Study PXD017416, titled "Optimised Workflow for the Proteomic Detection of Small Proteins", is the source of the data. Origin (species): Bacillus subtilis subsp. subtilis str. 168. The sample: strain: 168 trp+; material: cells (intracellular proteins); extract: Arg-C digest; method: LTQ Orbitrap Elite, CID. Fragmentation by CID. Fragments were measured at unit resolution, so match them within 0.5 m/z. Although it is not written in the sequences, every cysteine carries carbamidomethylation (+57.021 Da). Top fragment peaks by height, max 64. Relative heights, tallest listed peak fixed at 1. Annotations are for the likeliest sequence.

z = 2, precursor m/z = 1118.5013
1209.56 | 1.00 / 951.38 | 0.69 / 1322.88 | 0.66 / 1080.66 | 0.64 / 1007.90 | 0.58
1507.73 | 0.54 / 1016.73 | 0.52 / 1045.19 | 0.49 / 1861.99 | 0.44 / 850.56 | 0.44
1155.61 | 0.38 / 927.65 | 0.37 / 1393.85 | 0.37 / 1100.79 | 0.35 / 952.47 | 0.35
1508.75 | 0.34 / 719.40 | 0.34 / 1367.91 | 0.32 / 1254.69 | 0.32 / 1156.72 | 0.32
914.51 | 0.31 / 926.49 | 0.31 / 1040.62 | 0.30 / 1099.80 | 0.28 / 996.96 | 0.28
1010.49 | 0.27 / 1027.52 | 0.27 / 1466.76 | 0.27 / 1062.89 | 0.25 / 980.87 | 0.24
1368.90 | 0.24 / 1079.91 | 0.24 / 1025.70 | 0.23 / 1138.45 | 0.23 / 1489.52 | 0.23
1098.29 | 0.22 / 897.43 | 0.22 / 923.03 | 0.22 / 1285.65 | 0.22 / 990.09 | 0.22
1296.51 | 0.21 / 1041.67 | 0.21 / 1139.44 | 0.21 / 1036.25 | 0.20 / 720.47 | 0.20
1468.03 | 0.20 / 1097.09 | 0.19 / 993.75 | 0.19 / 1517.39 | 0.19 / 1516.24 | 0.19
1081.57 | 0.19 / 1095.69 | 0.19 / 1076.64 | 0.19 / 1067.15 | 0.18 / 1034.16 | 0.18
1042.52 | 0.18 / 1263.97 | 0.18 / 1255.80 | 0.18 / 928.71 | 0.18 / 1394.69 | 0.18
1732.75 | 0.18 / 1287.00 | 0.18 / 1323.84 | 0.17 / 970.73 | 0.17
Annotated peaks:
y7: 719.40
y8 +M: 850.56
y9 +T: 951.38
y10 +E: 1080.66
y11 +E: 1209.56
y12 +L: 1322.88
y13 +A: 1393.85
y14 +N: 1507.73
y19 2+: 1025.70
b9: 914.51
b10 +L: 1027.52
b12 +EE: 1285.65
b16: 1732.75
b17 +E: 1861.99
b20 2+ +GLG: 1045.19
b9-NH3: 897.43
b10-NH3: 1010.49
b19 2+ or y19-H2O 2+: 1016.73
y7 iso1: 720.47
y9 iso1: 952.47
y10 iso1: 1081.57
y12 iso1: 1323.84
y13 iso1: 1394.69
y14 iso1: 1508.75
Top candidate: ADENDALNALEETMKSEGLGE
Reliability: 99%
Mods: none
Precursor mass error: +1.4 ppm
Backbone bonds with an ion: 12 of 20
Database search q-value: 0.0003
Taxon: Bacillus subtilis
Measured neutral mass: 2234.988 Da
Cleavage: one end was not made by the enzyme
Residues the ladder does not order: A1-D2, E3-L7, K15-S16, G18-G20